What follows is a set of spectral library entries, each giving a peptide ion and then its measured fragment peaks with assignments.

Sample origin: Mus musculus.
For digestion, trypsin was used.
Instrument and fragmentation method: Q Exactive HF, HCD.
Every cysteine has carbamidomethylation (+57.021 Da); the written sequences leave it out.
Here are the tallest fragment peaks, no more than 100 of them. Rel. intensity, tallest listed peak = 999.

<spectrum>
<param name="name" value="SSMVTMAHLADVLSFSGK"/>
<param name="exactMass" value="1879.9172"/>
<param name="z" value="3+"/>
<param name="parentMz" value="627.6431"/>
<mz_array>120.081 129.065 129.102 130.086 133.043 136.075 143.081 143.118 147.076 147.112 157.061 157.097 157.133 158.100 169.132 173.128 175.070 175.119 181.107 185.128 186.123 187.107 191.084 192.075 197.128 199.179 201.123 203.120 204.133 205.100 209.102 219.080 219.111 223.154 231.116 233.095 243.133 244.166 249.158 251.149 256.163 260.195 261.087 273.154 288.100 291.165 304.971 306.110 310.211 312.152 314.151 322.187 332.163 340.143 376.256 377.129 413.193 437.214 438.232 441.187 472.286 478.269 508.245 512.255 516.243 525.262 526.274 536.279 540.259 554.276 566.362 567.366 587.314 590.268 595.260 607.310 622.831 625.323 638.350 653.342 671.299 690.389 720.398 737.418 738.407 738.873 739.388 740.346 788.410 839.399 851.475 852.437 923.480 938.471 1036.558 1051.566 1069.561 1070.569 1173.622 1244.647</mz_array>
<intensity_array>651 371 999 308 166 280 280 56 843 466 55 161 157 192 156 161 495 297 76 325 243 66 231 59 192 50 215 670 527 171 354 138 66 236 170 176 67 172 62 177 65 78 49 66 664 732 155 299 68 70 206 177 198 71 160 49 159 64 487 276 76 79 51 51 63 598 162 48 153 288 53 65 434 50 73 181 168 81 412 71 61 64 82 246 162 263 182 86 165 316 61 375 834 84 577 51 48 51 270 206</intensity_array>
<label>"immonium F" "" "y1-H2O+" "y1-NH3+" "" "" "" "" "a2+" "y1+" "b2-H2O+" "" "int LA-CO" "" "" "int VT-CO" "b2+" "" "int AH-CO" "int LA" "y2-H2O+" "y2-NH3+" "int SM-CO" "" "" "" "int VT" "int MV-CO" "y2+" "int TM-CO" "int AH" "int SM" "" "int HL-CO" "int MV" "int TM" "" "" "" "int HL" "" "" "" "y3-H2O+" "b3-H2O+" "y3+" "" "b3+" "" "" "int MVT-H2O" "int AHL" "int MVT" "int MAH" "" "" "" "int HLAD" "y4+" "int TMAH" "" "" "" "" "" "y5+" "" "" "" "" "" "" "y11++" "" "" "" "y12++" "" "y6+" "" "" "" "" "y7+" "" "y14++" "" "" "y15++" "b16++" "" "y8+" "y9+" "" "y10+" "" "" "" "y11+" "y12+"</label>
</spectrum>
Estimated probability: 99%

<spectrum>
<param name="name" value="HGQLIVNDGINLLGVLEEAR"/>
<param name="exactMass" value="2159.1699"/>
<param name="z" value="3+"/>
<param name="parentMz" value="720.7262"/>
<mz_array>120.081 129.102 130.065 130.086 136.075 143.118 147.112 157.133 158.092 170.093 171.112 175.118 183.112 185.127 185.163 195.088 199.180 200.138 201.086 201.122 211.108 211.143 214.117 215.137 216.097 221.846 227.174 228.132 230.076 233.165 240.132 242.148 243.133 246.156 249.160 258.141 260.194 261.161 267.147 270.070 270.180 275.159 285.155 287.097 299.169 304.980 323.145 329.144 340.161 341.218 354.176 369.140 372.180 375.194 376.258 386.164 398.238 400.180 408.231 436.228 467.739 472.275 499.252 501.778 504.234 514.225 521.317 524.281 549.313 571.321 572.796 581.296 613.286 617.321 629.321 637.842 648.382 716.394 756.396 762.416 773.412 877.446 886.495 886.692 917.444 934.469 999.570 1019.560 1030.541 1047.547 1096.602 1113.625 1114.614 1124.591 1144.566 1161.599 1163.581 1164.612 1274.676 1656.844</mz_array>
<intensity_array>377 95 20 57 108 62 83 22 57 15 24 172 28 18 46 91 63 109 25 42 14 16 18 69 18 51 25 109 71 15 18 21 61 204 21 17 20 15 75 15 18 18 29 69 24 26 106 26 15 22 25 19 23 99 20 24 21 27 29 183 30 24 17 16 119 19 59 30 330 14 15 20 17 248 16 109 254 115 17 62 999 70 509 18 29 401 88 17 21 139 18 207 89 15 17 219 17 15 27 17</intensity_array>
<label>"" "" "" "" "" "int GI-CO" "" "" "y1-NH3+" "" "int GI" "y1+" "" "" "" "b2+" "int LI-CO" "int IN-CO" "int EA" "" "" "" "int VN" "int LE-CO" "" "" "int LI" "int IN" "int ND" "" "" "int QL" "int LE" "y2+" "" "" "" "" "" "" "int LGV" "b5++" "int GIN" "int NDG" "int GQL" "" "b3+" "int VND" "" "int INL" "" "" "" "y3+" "" "int VNDG" "int GINL" "int NDGI" "a4+" "b4+" "b9++" "" "" "" "y4+" "" "a5+" "b10++" "b5+" "" "b11-NH3++" "b11++" "" "y5+" "b12-NH3++" "b12++" "b6+" "y6+" "y7-NH3+" "b7+" "y7+" "b8+" "y8+" "" "b9-NH3+" "b9+" "y9+" "a10+" "b10-NH3+" "b10+" "y10-NH3+" "y10+" "" "" "b11-NH3+" "b11+" "" "" "b12+" ""</label>
</spectrum>
Estimated probability: 99%

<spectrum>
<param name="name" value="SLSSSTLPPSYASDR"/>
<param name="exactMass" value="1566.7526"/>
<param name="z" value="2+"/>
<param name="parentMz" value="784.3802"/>
<mz_array>120.080 126.054 129.102 136.075 138.054 147.112 157.060 173.128 175.071 175.118 185.164 201.123 215.138 240.096 244.091 258.107 270.144 284.159 288.154 304.980 311.171 312.155 321.176 327.129 339.165 345.137 353.184 357.175 371.190 375.187 422.201 426.196 440.209 446.709 458.223 491.221 492.207 509.233 510.219 527.245 545.255 622.319 634.355 640.329 658.335 682.879 698.307 718.301 735.334 736.312 795.361 832.373 874.404 875.394 892.412 1005.495 1042.488 1106.546 1170.557 1193.586 1194.574 1241.581 1280.603 1367.642 1370.621 1441.671</mz_array>
<intensity_array>11 22 56 47 20 22 18 159 24 98 40 132 11 22 20 10 61 28 42 16 11 16 25 54 38 33 16 62 22 22 18 22 39 65 23 19 22 60 19 79 40 24 34 29 10 10 27 57 10 18 72 11 46 76 999 91 45 74 53 48 24 36 30 50 28 28</intensity_array>
<label>"" "" "" "immonium Y" "" "" "int SS-H2O" "a2+" "int SS" "y1+" "" "b2+" "int TL" "" "" "" "b3-H2O+" "" "b3+" "" "" "" "" "" "" "" "" "b4-H2O+" "" "b4+" "" "" "" "y8++" "" "" "" "" "" "" "b6-H2O+" "" "" "" "b7-H2O+" "" "y6+" "" "" "" "y7+" "" "y8-H2O+" "y8-NH3+" "y8+" "y9+" "" "y10+" "" "y11+" "" "" "y12+" "y13+" "" ""</label>
</spectrum>
Estimated probability: 99%

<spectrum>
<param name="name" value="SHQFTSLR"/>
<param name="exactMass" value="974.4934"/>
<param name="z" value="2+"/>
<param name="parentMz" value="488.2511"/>
<mz_array>120.081 122.071 128.106 129.102 130.065 130.086 136.076 141.065 141.102 143.117 147.112 152.081 155.093 155.118 156.076 157.133 158.091 166.060 167.092 171.113 172.109 173.128 175.118 178.060 179.091 180.077 183.112 183.150 185.128 185.164 190.061 195.087 197.103 197.122 200.137 201.123 207.087 208.071 212.102 212.142 218.148 222.470 225.098 225.120 228.133 230.113 235.118 242.149 244.129 244.165 245.129 246.181 249.097 255.109 257.137 260.197 261.155 266.124 271.176 272.167 275.171 281.201 284.169 285.133 288.204 290.161 293.056 296.197 297.191 304.968 308.165 321.076 325.185 329.196 335.143 347.227 353.155 358.210 375.234 376.230 377.176 391.207 409.218 427.219 430.180 436.292 444.736 448.733 459.257 470.236 470.306 471.293 476.281 568.346 623.347 688.418 716.394 733.396 734.383 751.405</mz_array>
<intensity_array>275 72 17 725 20 166 147 22 19 22 231 143 27 18 18 40 142 125 123 20 20 96 486 18 116 25 22 24 24 37 20 195 199 22 19 37 95 293 37 19 30 84 999 33 20 70 27 21 38 26 18 19 28 17 37 34 109 36 89 19 21 20 20 32 17 21 23 19 26 21 21 20 26 32 21 25 102 33 29 20 34 90 113 66 18 32 96 22 26 34 82 91 103 34 400 27 75 77 177 635</intensity_array>
<label>"immonium F" "" "" "" "" "" "" "" "" "" "" "" "" "" "" "" "y1-NH3+" "" "" "" "" "int SL-CO" "y1+" "" "" "" "int SL-H2O" "" "" "" "" "" "a2+" "" "" "int SL" "b2-H2O+" "" "" "" "" "" "b2+" "" "" "" "" "" "" "" "" "" "" "" "" "" "" "int HQ" "y2-NH3+" "" "" "" "" "" "y2+" "" "" "" "" "" "" "" "" "" "b3-H2O+" "" "b3+" "y3-NH3+" "y3+" "" "" "" "" "" "" "" "y7++" "" "y4-NH3+" "" "" "" "y4+" "" "y5+" "" "" "y6-H2O+" "y6-NH3+" "y6+"</label>
</spectrum>
Estimated probability: 99%

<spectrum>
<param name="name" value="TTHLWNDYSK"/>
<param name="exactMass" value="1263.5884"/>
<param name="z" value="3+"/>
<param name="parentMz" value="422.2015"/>
<mz_array>120.081 129.102 129.113 130.065 130.086 132.080 136.075 136.086 138.066 141.102 143.118 147.112 155.081 157.097 157.133 158.092 159.077 159.091 159.113 167.093 169.133 170.059 171.113 173.092 173.128 175.119 177.101 178.134 183.113 185.091 185.128 185.165 186.124 187.087 187.107 195.089 201.122 203.102 204.134 215.138 216.101 216.135 220.152 221.104 222.087 223.156 223.721 226.119 229.118 230.078 234.144 239.112 247.143 249.124 251.104 251.150 267.108 272.124 272.173 274.188 288.203 296.137 299.103 304.972 306.120 306.161 322.150 324.127 340.159 341.644 347.646 352.198 359.201 361.643 389.182 395.203 397.207 404.192 405.235 437.167 496.261 503.292 512.235 547.286 559.285 566.310 586.295 603.345 616.377 626.279 660.367 695.362 696.378 708.345 714.388 729.409 745.415 771.413 783.409 880.461</mz_array>
<intensity_array>958 850 36 468 532 247 726 47 39 43 91 524 52 113 195 180 37 615 39 47 36 459 93 104 86 999 33 36 94 41 87 51 46 109 42 81 244 36 41 39 122 102 39 50 43 94 42 37 58 47 327 298 35 37 105 137 180 36 53 92 56 35 39 39 106 57 53 175 201 39 42 114 269 39 45 135 195 51 41 58 113 112 57 135 45 155 93 104 203 43 157 121 105 41 40 44 42 100 159 35</intensity_array>
<label>"" "y1-H2O+" "" "" "y1-NH3+" "" "immonium Y" "" "" "" "" "y1+" "" "" "" "" "" "immonium W" "" "" "" "" "" "" "" "" "" "" "" "b2-H2O+" "" "" "" "" "" "" "" "b2+" "" "" "" "y2-H2O+" "" "" "" "" "" "" "" "" "y2+" "" "" "" "" "" "" "" "" "" "" "" "" "" "" "" "b3-H2O+" "" "b3+" "" "" "int THL" "" "" "" "" "y3+" "" "" "" "" "" "y4+" "" "" "" "" "" "" "y5+" "" "" "" "" "" "" "" "" "" ""</label>
</spectrum>
Estimated probability: 99%